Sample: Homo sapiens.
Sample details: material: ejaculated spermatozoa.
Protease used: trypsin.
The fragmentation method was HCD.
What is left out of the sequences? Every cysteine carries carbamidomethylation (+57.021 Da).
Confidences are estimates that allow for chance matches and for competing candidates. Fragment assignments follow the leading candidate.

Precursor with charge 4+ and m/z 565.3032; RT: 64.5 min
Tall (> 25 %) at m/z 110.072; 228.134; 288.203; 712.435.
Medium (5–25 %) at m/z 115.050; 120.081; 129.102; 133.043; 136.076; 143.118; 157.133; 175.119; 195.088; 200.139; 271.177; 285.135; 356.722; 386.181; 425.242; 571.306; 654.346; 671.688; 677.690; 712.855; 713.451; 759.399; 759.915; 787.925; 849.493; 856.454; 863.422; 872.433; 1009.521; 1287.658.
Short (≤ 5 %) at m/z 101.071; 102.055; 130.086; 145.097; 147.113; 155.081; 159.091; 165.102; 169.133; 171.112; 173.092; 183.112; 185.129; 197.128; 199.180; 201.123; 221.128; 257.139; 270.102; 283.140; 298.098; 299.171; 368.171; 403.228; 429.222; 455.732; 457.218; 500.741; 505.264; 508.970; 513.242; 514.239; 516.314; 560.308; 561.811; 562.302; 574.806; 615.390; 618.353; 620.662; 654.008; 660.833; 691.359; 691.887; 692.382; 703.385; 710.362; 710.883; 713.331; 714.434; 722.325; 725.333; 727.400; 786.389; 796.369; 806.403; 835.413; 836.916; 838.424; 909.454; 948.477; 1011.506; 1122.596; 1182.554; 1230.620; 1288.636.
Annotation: {"y1": 175.119, "y2": 288.203, "y3": 403.228, "y4": 516.314, "y5": 615.390, "y6": 712.435, "y6 2+": 356.722, "y7": 849.493, "y8": 1009.521, "y8 2+": 505.264, "y9": 1122.596, "y9 2+": 561.811, "y10 2+": 618.353, "y12 2+": 710.883, "y14 2+": 787.925, "y15 2+": 856.454, "y15 3+": 571.306, "y17 3+": 654.008, "y18 3+": 677.690, "b2": 115.050, "b3": 228.134, "b4": 299.171, "b9": 838.424, "y2-NH3": 271.177, "b17-NH3 2+": 863.422, "a3": 200.139, "internal GL-CO": 143.118, "internal AT-CO": 145.097, "internal GP": 155.081, "internal LA-CO": 157.133, "internal PV-CO": 169.133, "internal GL": 171.112, "internal AT": 173.092, "internal LA": 185.129, "internal HG": 195.088, "internal PV": 197.128, "internal FH-CO": 257.139, "internal CH-CO": 270.102, "internal PGQ": 283.140, "internal FH": 285.135, "internal CH": 298.098, "internal TFH-H2O": 368.171, "internal TFH": 386.181, "internal PVLD": 425.242, "internal ATFH": 457.218, "imm(Q)": 101.071, "imm(H)": 110.072, "imm(F)": 120.081, "imm(C(cam))": 133.043, "y17 3+ isotope": 654.346}
Proposed peptide: GGLATFHGPGQLLCHPVLDLR
ID confidence: 99%
Could also be: none in contention
Precursor mass error: +2.1 ppm
Explained intensity: 72%
Protein: Octanoyl-[acyl-carrier-protein]:protein N-octanoyltransferase LIPT2, mitochondrial (LIPT2, A6NK58)
Neutral mass: 2257.184 Da
Order not fixed by the main ion series: T5-F6, G8-P9, G10-Q11